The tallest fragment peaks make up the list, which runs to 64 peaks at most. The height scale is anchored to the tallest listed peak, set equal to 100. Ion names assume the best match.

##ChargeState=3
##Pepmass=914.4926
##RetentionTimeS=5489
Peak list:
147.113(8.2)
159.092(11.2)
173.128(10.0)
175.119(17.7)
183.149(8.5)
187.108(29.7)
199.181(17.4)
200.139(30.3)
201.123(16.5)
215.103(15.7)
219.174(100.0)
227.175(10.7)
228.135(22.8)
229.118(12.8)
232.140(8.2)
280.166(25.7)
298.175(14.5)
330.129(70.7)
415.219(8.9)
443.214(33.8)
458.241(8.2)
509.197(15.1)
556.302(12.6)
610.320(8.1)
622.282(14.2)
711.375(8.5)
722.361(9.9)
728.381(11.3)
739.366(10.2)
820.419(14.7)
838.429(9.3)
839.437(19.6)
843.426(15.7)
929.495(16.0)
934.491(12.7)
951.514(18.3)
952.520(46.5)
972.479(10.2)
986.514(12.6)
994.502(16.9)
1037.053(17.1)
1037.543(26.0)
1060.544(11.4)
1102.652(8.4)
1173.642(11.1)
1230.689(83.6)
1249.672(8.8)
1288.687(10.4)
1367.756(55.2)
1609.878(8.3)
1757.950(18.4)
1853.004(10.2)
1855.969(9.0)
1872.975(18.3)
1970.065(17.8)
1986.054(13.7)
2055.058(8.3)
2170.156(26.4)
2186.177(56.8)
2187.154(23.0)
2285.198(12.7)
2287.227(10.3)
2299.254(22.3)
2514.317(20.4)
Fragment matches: 175.119 = y1 | 232.140 = y2 | 1230.689 = y11 | 1367.756 = y12 | 1757.950 = y15 | 1872.975 = y16 | 1986.054 = y17 | 1037.053 = y18++ | 2186.177 = y19 | 2299.254 = y20 | 215.103 = b2 | 330.129 = b3 | 443.214 = b4 | 556.302 = b5 | 820.419 = b15++ | 2055.058 = y18-H2O | 187.108 = a2 | 415.219 = a4 | 173.128 = internal-LS-CO | 199.181 = internal-LI-CO | 200.139 = internal-NL-CO | 201.123 = internal-LS | 227.175 = internal-LI | 228.135 = internal-NL | 229.118 = internal-DL
Peptide matches: {"DVDLILSLDYNLHGAFQQLQLLGR": "99%"}
Modifications: none
Molecular formula: C124H197N33O37
Calculated mass: 2740.4548 Da
Bonds covered: 13 of 23
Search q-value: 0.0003
Protein: Cytosolic phospholipase A2 beta (PLA2G4B, P0C869)
Taxon: Homo sapiens
Residues whose order the peaks leave open: D1-V2, Y10-L12, G14-A15, F16-L22

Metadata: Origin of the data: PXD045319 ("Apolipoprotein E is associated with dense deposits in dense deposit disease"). The sample was taken from Homo sapiens. Sample conditions: material: laser-microdissected glomeruli (FFPE kidney biopsy); clinical group: dense deposit disease. Digestion enzyme: trypsin.